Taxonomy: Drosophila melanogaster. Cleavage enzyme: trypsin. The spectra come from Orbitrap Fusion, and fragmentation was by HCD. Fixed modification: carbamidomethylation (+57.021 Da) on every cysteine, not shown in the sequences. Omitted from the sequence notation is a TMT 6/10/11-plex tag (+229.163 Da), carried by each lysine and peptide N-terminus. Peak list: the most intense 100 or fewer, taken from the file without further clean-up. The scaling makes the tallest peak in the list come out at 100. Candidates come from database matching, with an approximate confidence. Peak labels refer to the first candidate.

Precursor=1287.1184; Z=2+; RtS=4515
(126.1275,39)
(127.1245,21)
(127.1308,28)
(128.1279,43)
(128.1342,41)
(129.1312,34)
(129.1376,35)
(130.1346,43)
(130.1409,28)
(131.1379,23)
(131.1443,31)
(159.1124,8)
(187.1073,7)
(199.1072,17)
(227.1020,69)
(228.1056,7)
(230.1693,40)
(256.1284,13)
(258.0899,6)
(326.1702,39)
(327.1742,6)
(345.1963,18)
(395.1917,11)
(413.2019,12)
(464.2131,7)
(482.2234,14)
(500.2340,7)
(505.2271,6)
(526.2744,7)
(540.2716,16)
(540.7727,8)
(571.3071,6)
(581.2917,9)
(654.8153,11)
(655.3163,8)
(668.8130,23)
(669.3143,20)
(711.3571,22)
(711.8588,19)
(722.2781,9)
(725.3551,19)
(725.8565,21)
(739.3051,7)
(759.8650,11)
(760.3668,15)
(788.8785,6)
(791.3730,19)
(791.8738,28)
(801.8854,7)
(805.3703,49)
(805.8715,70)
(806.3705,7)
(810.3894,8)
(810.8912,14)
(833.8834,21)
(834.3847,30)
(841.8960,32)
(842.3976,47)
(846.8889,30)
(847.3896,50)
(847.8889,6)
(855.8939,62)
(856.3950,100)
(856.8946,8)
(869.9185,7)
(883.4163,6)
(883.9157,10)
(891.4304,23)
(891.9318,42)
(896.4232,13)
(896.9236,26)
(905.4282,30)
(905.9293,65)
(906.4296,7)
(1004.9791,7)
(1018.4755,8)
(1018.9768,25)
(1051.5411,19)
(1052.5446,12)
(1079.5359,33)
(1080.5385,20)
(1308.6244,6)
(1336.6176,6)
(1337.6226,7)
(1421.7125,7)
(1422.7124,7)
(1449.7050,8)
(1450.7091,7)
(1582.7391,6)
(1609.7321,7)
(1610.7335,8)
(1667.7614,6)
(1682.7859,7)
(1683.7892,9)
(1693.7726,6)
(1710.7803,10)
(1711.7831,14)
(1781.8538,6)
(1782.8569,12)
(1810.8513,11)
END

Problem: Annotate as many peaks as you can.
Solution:
b10^2 M+1 856.40
b9^2 M+1 805.87
b10^2 855.89
b10-H2O^2 M+1 847.39
b9^2 805.37
tag reporter 128.13
tag reporter 130.13
tag reporter 128.13
intact tag 230.17
int VPE 326.17
tag reporter 126.13
tag reporter 129.14
tag reporter 129.13
b5 1079.54
tag reporter 131.14
b10-H2O^2 846.89
b11^2 905.43
tag reporter 130.14
tag reporter 127.13
b11-H2O^2 M+1 896.92
tag reporter 131.14
tag reporter 127.12
b5 M+1 1080.54
a5 1051.54
b1 345.20
b10 M+1 1711.78
b11-H2O^2 896.42
a5 M+1 1052.54
int PEVS 413.20
b10 1710.78
b4 722.28
a10 M+1 1683.79
b10^2 M+2 856.89
b9 M+1 1610.73
b8 1449.71
b13^2 1018.48
a8 1421.71
a8 M+1 1422.71
b7 M+1 1337.62
int PEVSS 500.23
b8 M+1 1450.71
b9 1609.73
a10 1682.79
b9^2 M+2 806.37
b10-H2O^2 M+2 847.89
b7 1336.62
a7 1308.62
int VPE M+1 327.17
b2 505.23

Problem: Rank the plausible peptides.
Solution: DCGCKPCICTVPEVSSVF (99%)

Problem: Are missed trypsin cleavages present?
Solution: No missed sites.